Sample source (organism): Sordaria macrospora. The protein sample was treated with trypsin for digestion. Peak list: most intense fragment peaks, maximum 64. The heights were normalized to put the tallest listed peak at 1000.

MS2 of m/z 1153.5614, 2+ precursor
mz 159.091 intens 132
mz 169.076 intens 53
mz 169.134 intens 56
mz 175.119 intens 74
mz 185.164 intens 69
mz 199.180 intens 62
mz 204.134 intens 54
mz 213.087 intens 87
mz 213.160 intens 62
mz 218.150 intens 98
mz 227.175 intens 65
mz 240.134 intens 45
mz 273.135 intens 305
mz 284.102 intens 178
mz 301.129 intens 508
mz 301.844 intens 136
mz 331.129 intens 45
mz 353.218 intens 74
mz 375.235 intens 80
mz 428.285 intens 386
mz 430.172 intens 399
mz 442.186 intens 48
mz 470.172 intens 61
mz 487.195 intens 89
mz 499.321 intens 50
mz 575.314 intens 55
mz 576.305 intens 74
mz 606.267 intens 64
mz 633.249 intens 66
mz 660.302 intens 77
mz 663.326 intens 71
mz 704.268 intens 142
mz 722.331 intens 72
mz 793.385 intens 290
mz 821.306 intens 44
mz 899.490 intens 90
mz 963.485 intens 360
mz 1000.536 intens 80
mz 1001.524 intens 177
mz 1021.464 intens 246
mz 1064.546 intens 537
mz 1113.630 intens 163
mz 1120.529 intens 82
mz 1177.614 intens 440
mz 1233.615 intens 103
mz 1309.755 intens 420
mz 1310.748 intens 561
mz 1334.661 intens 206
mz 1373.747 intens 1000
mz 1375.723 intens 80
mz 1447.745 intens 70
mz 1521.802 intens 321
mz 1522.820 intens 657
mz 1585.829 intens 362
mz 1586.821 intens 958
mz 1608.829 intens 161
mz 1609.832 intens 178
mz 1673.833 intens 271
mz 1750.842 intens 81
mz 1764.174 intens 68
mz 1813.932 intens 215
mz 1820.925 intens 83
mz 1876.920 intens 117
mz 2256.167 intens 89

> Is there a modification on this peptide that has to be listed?
Yes, the peptide is modified: oxidation on M16.

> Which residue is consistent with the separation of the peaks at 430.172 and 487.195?
The peaks are 57.023 apart, matching glycine (G) with residue mass 57.021.

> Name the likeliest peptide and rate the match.
1. NWEGFSPDPVLTGIAM(+15.99)AETVR - firm

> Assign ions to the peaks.
159.091,imm. W
175.119,y1
185.164,internal VL-CO
213.087,internal PD
213.160,internal VL
273.135,a2
284.102,b2-NH3
301.129,b2
375.235,y3
430.172,b3
470.172,b4-NH3
487.195,b4
575.314,y5
704.268,b6-NH3
793.385,y7
899.490,y9-CH4SO
963.485,y9
1000.536,y10-CH4SO
1064.546,y10
1113.630,y11-CH4SO
1177.614,y11
1309.755,y13-CH4SO
1310.748,y13-CH4SO iso1
1373.747,y13
1585.829,y15

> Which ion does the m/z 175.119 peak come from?
Peak m/z 175.119 -> y1: the last residue (R), charge 1+.

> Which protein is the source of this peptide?
Beta-glucosidase cel3A (SMACR_04515, A0A8S8ZR20), residues 171 to 191.

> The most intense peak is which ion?
At m/z 1373.747 the ion is y13, which denotes the last 13 residues (PVLTGIAMAETVR), charge 1+.

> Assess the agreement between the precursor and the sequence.
The theoretical m/z is 1153.5597, which gives an error of +1.5 ppm.